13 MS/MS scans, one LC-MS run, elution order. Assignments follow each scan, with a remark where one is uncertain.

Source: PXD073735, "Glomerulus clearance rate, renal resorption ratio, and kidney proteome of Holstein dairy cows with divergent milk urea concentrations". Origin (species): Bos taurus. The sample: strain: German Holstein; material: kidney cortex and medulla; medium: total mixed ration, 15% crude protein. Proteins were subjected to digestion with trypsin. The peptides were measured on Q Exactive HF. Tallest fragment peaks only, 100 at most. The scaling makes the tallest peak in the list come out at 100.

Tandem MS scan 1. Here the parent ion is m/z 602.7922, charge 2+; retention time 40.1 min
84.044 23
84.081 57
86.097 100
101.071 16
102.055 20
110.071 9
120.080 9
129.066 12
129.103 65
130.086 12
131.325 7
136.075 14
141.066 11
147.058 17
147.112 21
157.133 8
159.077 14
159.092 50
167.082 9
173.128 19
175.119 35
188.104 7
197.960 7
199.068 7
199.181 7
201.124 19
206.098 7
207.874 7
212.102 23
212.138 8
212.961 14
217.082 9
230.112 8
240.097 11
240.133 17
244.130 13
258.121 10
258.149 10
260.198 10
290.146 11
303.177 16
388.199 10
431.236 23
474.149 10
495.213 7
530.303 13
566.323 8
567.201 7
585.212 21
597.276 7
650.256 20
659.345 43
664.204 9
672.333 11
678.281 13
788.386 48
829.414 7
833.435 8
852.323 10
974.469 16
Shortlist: {"ASAWEEVQQR at M+1": 0.99}
Marked peaks:
84.044 → immonium E-18
101.071 → immonium Q
102.055 → immonium E
141.066 → b2-18
159.077 → b2
159.092 → immonium W
175.119 → y1
212.102 → b3-18
230.112 → b3
303.177 → y2
431.236 → y3
530.303 → y4
659.345 → y5
788.386 → y6
974.469 → y7

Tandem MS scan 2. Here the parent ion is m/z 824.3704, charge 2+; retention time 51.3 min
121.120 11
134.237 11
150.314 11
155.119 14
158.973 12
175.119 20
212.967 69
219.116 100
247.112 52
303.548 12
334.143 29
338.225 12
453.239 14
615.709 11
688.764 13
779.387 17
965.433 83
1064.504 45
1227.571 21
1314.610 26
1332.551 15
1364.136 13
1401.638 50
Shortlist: {"M[+15.9949]VSSYVGE[+14.0157]NAEFER": 0.15, "M[+15.9949]VSSYVGENAEFE[+14.0157]R": 0.10, "M[+15.9949]VSSYVGENAE[+14.0157]FER": 0.10}
The doubt is over which residue is modified.
Marked peaks (top candidate):
175.119 → y1
219.116 → a2
247.112 → b2
334.143 → b3
965.433 → y8
1064.504 → y9
1227.571 → y10
1314.610 → y11
1401.638 → y12

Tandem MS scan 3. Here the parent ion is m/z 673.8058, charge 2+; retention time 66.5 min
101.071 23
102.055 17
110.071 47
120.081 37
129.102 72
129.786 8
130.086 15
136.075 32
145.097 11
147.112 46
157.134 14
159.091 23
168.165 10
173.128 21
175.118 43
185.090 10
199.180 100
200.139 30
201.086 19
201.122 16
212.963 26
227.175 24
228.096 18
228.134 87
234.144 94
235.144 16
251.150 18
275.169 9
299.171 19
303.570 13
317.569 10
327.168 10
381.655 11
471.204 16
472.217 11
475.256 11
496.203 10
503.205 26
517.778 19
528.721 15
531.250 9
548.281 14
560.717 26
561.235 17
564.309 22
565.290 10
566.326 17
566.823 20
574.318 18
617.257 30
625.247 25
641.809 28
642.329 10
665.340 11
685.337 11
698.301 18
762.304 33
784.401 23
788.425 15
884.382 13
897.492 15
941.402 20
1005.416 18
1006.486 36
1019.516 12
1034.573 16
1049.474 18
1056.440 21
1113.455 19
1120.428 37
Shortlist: {"ILDGWHEM[+15.9949]DSK": 0.99}
Marked peaks:
102.055 → immonium E
110.071 → immonium H
129.102 → y1-18
130.086 → y1-17
147.112 → y1
159.091 → immonium W
199.180 → a2
227.175 → b2
234.144 → y2
381.655 → y6^2
471.204 → y8-64^2
472.217 → internal-LDGW
496.203 → y4
503.205 → y8^2
528.721 → y9-64^2
560.717 → y9^2
617.257 → y10^2
625.247 → y5
698.301 → y6-64
762.304 → y6
884.382 → y7-64
941.402 → y8-64
1005.416 → y8
1113.455 → b9
1120.428 → y9

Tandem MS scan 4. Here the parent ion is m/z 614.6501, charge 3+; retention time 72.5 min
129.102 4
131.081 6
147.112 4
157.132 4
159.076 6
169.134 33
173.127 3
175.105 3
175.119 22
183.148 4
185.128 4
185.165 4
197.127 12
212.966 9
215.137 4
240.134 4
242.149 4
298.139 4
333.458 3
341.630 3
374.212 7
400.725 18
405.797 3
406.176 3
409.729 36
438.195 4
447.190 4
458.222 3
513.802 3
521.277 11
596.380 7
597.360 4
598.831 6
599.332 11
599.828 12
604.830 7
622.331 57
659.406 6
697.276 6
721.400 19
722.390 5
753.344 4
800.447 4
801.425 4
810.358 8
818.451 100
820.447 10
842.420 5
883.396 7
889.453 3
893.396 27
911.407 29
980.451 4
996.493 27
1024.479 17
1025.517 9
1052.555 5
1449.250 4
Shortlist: {"SATQSAEITIPVTFQAR + a sodium ion in place of a proton (+21.982 Da) (site open)": 0.90}
Marked peaks:
131.081 → a2
159.076 → b2
169.134 → internal-PV-28
175.119 → y1
197.127 → internal-PV
215.137 → internal-IT
374.212 → y3
400.725 → y7-18^2
409.729 → y7^2
521.277 → y4
622.331 → y5
697.276 → b7
721.400 → y6
800.447 → y7-18
801.425 → y7-17
810.358 → b8
818.451 → y7
893.396 → b9-18
911.407 → b9

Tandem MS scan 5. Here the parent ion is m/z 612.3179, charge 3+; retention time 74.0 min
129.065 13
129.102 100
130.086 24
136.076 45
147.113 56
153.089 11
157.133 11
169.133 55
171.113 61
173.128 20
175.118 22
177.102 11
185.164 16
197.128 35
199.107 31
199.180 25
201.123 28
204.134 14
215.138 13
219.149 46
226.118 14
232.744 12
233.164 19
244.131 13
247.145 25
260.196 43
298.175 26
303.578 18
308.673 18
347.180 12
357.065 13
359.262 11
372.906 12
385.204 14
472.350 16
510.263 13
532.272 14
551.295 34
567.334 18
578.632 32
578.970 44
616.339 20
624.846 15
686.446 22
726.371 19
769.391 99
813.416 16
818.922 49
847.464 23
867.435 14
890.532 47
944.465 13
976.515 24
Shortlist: {"TPVSSDDDKGFVDLVIK": 0.99}
Marked peaks:
129.102 → y1-18
130.086 → y1-17
147.113 → y1
171.113 → a2
199.107 → b2
260.196 → y2
298.175 → b3
359.262 → y3
385.204 → b4
472.350 → y4
567.334 → y10^2
578.632 → y16^3
578.970 → y16^3 M+1
616.339 → y11-17^2
624.846 → y11^2
686.446 → y6
769.391 → y14^2
818.922 → y15^2
867.435 → y16^2
890.532 → y8

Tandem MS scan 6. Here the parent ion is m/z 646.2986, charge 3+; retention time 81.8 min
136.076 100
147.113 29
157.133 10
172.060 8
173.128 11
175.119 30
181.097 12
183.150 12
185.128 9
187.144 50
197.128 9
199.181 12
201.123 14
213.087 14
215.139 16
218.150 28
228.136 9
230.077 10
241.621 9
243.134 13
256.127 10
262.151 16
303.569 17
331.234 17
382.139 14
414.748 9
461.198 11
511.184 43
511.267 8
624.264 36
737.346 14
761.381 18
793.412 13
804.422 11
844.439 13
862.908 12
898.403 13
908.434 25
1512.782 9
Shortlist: {"YW[+31.9898]ELIYEDSM[+15.9949]DLIAK": 0.90}
Marked peaks:
136.076 → immonium Y
147.113 → y1
157.133 → internal-IA-28
185.128 → internal-IA
201.123 → y2-17
215.139 → internal-EL-28
218.150 → y2
243.134 → internal-EL
331.234 → y3
382.139 → b2
511.184 → b3
624.264 → b4
737.346 → b5
793.412 → y7
844.439 → y8-64
908.434 → y8

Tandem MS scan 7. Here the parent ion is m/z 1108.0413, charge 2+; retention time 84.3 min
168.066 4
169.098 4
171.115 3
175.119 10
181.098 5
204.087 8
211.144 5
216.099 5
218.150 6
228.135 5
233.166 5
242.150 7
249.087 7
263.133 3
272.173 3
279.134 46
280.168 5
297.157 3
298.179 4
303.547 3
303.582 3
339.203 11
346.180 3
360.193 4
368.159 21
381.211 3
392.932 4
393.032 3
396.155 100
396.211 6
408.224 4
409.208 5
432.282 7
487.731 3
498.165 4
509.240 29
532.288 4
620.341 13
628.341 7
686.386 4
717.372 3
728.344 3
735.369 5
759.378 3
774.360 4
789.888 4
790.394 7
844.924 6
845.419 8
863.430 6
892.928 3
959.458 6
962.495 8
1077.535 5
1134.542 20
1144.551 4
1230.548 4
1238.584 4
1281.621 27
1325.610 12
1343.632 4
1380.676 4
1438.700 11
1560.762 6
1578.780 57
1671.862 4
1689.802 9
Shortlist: {"[+27.9949]-GYFIQPTVFGDVQDGMTIAK": 0.90}
Marked peaks:
218.150 → y2
228.135 → internal-VQ
242.150 → internal-IQ
249.087 → b2
339.203 → internal-IQP
346.180 → internal-MTI
368.159 → a3
396.155 → b3
432.282 → y4
509.240 → b4
620.341 → y6
735.369 → y7
789.888 → y15^2
790.394 → y15^2 M+1
844.924 → y16-18^2
845.419 → y8-18
863.430 → y8
962.495 → y9
1134.542 → y11
1281.621 → y12
1380.676 → y13
1560.762 → y15-18
1578.780 → y15
1689.802 → y16-17

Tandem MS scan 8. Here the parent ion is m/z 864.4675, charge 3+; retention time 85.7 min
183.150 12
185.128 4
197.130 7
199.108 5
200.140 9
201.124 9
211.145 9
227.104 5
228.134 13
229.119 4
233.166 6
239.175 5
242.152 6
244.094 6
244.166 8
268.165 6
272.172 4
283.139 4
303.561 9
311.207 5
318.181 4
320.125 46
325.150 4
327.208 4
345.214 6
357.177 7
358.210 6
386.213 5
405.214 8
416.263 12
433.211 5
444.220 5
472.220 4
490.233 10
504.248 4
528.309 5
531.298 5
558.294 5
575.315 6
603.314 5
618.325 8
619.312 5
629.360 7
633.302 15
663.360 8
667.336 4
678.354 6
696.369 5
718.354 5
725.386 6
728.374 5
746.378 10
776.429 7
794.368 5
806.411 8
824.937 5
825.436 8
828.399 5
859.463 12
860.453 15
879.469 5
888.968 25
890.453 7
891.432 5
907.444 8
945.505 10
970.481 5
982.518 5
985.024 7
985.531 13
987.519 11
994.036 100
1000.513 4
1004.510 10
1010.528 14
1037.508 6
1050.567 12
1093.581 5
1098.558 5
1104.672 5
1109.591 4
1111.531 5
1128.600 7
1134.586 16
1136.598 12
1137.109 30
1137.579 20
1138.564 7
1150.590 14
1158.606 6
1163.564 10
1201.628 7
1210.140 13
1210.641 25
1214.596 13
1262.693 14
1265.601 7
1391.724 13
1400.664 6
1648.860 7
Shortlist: {"AVFGDLPLGAGTVEKFQLQSDQLR at M+2": 0.99}
Marked peaks:
242.152 → internal-LGA
268.165 → internal-PLG
318.181 → b3
320.125 → internal-FGD
357.177 → internal-DQL
405.214 → internal-EKF
416.263 → y3
433.211 → internal-FGDL
472.220 → b5-18
490.233 → b5
531.298 → y4
575.315 → a6
603.314 → b6
618.325 → y5
696.369 → y11^2
728.374 → y6-18
746.378 → y6
824.937 → y14^2
825.436 → y14^2 M+1
859.463 → y7
860.453 → y15^2
888.968 → y16^2
945.505 → y17^2
970.481 → y8-17
985.024 → y18-18^2
985.531 → y18-17^2
987.519 → y8
994.036 → y18^2
1050.567 → y19^2
1134.586 → y9
1136.598 → y21^2
1137.109 → y21^2 M+1
1201.628 → y22-17^2
1210.140 → y22^2
1210.641 → y22^2 M+1
1262.693 → y10
1391.724 → y11
1648.860 → y14

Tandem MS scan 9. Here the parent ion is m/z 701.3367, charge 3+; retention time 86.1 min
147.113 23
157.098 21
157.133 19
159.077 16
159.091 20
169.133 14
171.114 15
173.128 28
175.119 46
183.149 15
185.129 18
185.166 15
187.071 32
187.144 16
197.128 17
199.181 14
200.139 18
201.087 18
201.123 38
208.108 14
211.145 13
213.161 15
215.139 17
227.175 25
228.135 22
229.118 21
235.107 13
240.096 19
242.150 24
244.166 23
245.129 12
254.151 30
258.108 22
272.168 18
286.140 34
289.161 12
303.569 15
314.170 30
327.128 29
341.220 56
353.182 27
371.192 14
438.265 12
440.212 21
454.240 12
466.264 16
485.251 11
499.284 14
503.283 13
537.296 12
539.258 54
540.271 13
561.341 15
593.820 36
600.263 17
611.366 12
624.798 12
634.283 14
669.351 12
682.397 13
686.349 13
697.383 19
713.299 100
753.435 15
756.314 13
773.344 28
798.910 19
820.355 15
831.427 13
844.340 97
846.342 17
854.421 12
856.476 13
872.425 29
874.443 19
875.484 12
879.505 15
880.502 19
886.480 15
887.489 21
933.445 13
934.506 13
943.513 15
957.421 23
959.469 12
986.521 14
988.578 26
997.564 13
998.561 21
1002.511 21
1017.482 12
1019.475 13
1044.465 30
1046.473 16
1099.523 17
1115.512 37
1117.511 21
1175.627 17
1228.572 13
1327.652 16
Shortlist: {"ADFPDNIVIASIMC[+71.0371]SYNR at M+2": 0.99}
Marked peaks:
159.077 → a2
175.119 → y1
187.071 → b2
289.161 → y2
327.128 → internal-PDN
440.212 → internal-PDNI
539.258 → y4
713.299 → y5
756.314 → b7-17
773.344 → b7
844.340 → y6
872.425 → b8
957.421 → y7
1044.465 → y8
1115.512 → y9
1228.572 → y10
1327.652 → y11

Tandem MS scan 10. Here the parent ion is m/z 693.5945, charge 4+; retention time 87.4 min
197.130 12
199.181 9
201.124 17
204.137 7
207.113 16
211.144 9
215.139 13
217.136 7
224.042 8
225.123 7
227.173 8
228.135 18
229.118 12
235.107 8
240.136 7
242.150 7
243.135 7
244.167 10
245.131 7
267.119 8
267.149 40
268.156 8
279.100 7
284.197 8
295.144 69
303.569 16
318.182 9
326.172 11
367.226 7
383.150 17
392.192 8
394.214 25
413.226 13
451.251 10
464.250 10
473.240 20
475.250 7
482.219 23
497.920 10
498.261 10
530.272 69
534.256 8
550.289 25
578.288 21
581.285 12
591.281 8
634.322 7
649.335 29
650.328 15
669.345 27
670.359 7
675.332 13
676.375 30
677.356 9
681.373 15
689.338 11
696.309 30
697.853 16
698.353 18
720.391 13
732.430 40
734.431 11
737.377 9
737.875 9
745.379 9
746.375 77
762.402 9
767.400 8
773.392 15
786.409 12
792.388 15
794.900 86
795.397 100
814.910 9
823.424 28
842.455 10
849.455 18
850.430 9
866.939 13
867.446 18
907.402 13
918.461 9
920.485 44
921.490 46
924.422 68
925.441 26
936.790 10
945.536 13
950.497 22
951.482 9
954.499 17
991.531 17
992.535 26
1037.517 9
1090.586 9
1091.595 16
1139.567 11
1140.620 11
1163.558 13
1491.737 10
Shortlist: {"NMHVVDVELSGPPGPTGQSFAVHTHR at M+2": 0.99}
Marked peaks:
201.124 → internal-LS
207.113 → y3^2
215.139 → internal-EL-28
225.123 → internal-EL-18
229.118 → internal-VE
235.107 → internal-SF
243.135 → internal-EL
318.182 → internal-FAV
383.150 → b3
413.226 → y3
482.219 → b4
497.920 → y14^3
530.272 → y15^3
550.289 → y4
578.288 → y17^3
581.285 → b5
591.281 → b11^2
669.345 → y12^2
689.338 → y13-17^2
696.309 → b6
697.853 → y13^2
698.353 → y13^2 M+1
720.391 → y6
737.377 → y14-18^2
737.875 → y14-17^2
746.375 → y14^2
794.900 → y15^2
795.397 → b7
814.910 → y16-17^2
823.424 → y16^2
849.455 → y7-18
850.430 → y7-17
866.939 → y17^2
867.446 → y7
907.402 → b8-17
924.422 → b8
954.499 → y8
1037.517 → b9
1139.567 → y10
1163.558 → b11-18
1491.737 → y14

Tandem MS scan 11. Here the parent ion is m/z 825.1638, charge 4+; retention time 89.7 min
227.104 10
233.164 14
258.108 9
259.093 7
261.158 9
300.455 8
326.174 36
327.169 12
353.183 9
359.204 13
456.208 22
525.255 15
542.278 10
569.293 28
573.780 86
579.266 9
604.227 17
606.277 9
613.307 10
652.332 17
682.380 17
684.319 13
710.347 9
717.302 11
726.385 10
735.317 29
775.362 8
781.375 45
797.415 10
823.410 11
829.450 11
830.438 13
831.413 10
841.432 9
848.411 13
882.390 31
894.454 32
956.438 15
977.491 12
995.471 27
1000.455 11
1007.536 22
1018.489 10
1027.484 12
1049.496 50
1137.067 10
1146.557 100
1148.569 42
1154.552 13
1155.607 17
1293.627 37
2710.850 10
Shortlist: {"LFSEEEFLPLDPTQELIFPPELMTMAEK at M+3": 0.90}
Marked peaks:
227.104 → internal-PE
233.164 → a2
258.108 → internal-QE
259.093 → internal-EE
261.158 → b2
326.174 → internal-PLD
327.169 → internal-PTQ
456.208 → internal-PTQE
525.255 → y9^2
569.293 → internal-PTQEL
573.780 → y10^2
606.277 → b5
652.332 → internal-PLDPTQ
682.380 → internal-PTQELI
717.302 → b6-18
735.317 → b6
823.410 → y7
882.390 → b7
995.471 → b8
1049.496 → y9
1146.557 → y10
1293.627 → y11

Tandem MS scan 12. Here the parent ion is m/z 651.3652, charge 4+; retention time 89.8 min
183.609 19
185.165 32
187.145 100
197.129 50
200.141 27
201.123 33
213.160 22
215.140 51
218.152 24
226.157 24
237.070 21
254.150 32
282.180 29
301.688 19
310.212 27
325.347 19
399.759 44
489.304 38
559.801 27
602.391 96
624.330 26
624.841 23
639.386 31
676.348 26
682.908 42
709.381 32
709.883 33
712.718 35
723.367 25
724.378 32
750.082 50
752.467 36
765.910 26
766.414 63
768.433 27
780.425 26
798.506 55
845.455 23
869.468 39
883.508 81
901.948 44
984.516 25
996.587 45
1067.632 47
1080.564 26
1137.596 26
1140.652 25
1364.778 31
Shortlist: {"VGPVLSVSHGM[+15.9949]GVPSIAIMLHELIK at M+2": 0.85, "VGPVLSVSH[+15.9949]GMGVPSIAIMLHELIK at M+2": 0.05}
The doubt is over which residue is modified.
Marked peaks (top candidate):
187.145 → y3^2
226.157 → a3
254.150 → b3
310.212 → internal-PVL
639.386 → y5
682.908 → y12^2
750.082 → y21^3
752.467 → y6
883.508 → y7
996.587 → y8
1067.632 → y9
1080.564 → b11

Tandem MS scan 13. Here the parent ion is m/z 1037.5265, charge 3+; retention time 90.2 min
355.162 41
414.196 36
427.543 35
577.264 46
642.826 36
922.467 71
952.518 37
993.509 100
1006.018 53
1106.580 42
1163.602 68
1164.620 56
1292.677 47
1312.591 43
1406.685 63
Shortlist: {"ADLNYIGLDGNIGC[+71.0371]LVN[+0.9840]GAGLAMATMDIIK at M+2": 0.50, "ADLNYIGLDGNIGC[+71.0371]LVNGAGLAMATMDIIK at M+3": 0.10}
The 1 Da shift has two readings: isotope or deamidation.
Marked peaks (top candidate):
414.196 → b4
577.264 → b5
922.467 → y8
993.509 → y9
1106.580 → y10
1163.602 → y11
1406.685 → y14